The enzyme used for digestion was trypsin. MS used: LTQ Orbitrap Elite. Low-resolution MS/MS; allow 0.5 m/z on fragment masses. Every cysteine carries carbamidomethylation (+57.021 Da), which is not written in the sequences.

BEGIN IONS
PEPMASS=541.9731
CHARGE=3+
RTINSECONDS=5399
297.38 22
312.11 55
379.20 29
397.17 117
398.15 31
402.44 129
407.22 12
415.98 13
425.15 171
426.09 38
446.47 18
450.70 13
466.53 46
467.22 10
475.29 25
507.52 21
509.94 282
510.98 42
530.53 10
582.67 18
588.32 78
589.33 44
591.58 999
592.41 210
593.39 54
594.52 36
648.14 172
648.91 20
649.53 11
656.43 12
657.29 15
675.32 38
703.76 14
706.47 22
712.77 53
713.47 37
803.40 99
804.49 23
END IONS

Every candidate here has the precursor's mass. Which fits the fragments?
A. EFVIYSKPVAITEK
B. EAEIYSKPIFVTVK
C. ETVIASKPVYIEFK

Choice B (EAEIYSKPIFVTVK).

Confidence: 99%
Fragment annotation:
| m/z | ion |
|---|---|
| 297.38 | y5(2+) |
| 312.11 | b3-H2O |
| 402.44 | y7(2+) or b7-H2O(2+) |
| 425.15 | b4-H2O |
| 426.09 | b4-H2O M+1 |
| 466.53 | y8(2+) |
| 509.94 | y9(2+) |
| 588.32 | b5-H2O |
| 591.58 | y10(2+) |
| 648.14 | y11(2+) |
| 675.32 | b6-H2O |
| 706.47 | y6 |
| 712.77 | y12(2+) |
| 803.40 | y7 or b7-H2O |